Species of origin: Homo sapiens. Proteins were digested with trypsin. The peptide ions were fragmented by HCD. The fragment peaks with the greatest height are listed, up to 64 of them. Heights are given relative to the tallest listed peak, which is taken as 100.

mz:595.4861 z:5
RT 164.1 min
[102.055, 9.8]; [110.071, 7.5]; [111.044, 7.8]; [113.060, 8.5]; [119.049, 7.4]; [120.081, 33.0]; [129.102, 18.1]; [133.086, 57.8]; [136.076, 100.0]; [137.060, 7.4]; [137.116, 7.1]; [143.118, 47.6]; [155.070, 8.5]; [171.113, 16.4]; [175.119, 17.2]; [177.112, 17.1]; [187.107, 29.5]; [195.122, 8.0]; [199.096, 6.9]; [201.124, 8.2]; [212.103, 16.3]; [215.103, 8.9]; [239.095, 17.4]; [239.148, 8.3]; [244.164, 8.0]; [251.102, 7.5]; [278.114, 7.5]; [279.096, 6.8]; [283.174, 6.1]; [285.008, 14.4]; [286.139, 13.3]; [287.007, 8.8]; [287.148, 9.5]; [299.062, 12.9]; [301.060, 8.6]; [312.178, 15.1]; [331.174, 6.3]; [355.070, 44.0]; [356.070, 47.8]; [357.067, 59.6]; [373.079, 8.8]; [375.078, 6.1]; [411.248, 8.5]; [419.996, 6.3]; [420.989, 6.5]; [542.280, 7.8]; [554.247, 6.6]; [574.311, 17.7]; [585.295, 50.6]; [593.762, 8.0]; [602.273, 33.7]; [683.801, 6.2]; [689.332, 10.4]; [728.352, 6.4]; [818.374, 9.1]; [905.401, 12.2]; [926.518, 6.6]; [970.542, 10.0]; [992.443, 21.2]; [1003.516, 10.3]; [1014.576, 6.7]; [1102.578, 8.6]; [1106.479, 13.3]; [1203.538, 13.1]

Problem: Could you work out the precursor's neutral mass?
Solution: Using (m/z − 1.00728) × 5, the mass is 2972.394 Da.

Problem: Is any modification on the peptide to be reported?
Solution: Negative.

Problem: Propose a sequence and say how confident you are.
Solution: GLDVEDVKFVINYDYPNSSEDYVHR, very high, 99%

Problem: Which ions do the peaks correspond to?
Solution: 175.119 -> y1, 312.178 -> y2, 411.248 -> y3, 574.311 -> y4, 689.332 -> y5, 818.374 -> y6, 905.401 -> y7, 992.443 -> y8, 1106.479 -> y9, 1203.538 -> y10, 602.273 -> y10++, 683.801 -> y11++, 171.113 -> b2, 286.139 -> b3, 728.352 -> b7, 1003.516 -> b9, 1102.578 -> b10, 593.762 -> y10-NH3++, 143.118 -> a2, 187.107 -> internal DV-CO, 212.103 -> internal PN, 215.103 -> internal DV, 251.102 -> internal YD-CO, 278.114 -> internal NY, 279.096 -> internal YD, 102.055 -> imm. E, 110.071 -> imm. H, 120.081 -> imm. F, 136.076 -> imm. Y

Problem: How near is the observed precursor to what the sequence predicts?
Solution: Calculated m/z: 595.4838; error: +3.8 ppm.